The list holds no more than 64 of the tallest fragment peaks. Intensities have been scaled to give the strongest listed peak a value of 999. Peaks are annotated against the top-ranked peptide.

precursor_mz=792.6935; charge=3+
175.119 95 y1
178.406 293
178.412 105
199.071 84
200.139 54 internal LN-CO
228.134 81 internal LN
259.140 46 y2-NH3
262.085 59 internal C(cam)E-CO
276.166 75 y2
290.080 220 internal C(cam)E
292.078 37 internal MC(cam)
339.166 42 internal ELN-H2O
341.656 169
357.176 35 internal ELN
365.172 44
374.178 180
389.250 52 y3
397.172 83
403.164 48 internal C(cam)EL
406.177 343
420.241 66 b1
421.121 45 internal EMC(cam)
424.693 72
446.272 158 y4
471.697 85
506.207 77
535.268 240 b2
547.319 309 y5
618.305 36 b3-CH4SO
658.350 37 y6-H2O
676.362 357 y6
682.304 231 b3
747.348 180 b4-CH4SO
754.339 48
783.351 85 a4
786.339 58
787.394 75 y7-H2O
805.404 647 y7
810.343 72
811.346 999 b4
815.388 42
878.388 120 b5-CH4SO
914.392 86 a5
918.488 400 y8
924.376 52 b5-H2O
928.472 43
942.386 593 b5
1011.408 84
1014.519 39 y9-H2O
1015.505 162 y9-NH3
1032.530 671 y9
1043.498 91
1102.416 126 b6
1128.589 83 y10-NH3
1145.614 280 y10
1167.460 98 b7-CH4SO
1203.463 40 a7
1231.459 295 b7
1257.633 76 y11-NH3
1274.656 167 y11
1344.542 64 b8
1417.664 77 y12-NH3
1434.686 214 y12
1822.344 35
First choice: (tmtpro)-DDM(ox)EMC(cam)ELNLEETGLTR
Estimated probability: 99%
Formula: C89[13C]7H159N23[15N]2O38S3
Calculated mass: 2375.0616 Da
Precursor error: -1.2 ppm
Bonds covered: 16 of 16
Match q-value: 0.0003
Precursor neutral mass: 2375.059 Da

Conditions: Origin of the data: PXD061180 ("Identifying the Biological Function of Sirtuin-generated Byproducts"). Source species: Homo sapiens. Sample details: strain: HCT116; material: cell lysate; extract: soluble fraction after 48-58 °C heat gradient; multiplexed treatments: water control, O-acetyl-ADP-ribose, ADP-ribose, nicotinamide, NAD, AMP (1 mM each). Proteins were cut into peptides with trypsin. Instrument: Orbitrap Fusion Lumos (fragmentation by HCD).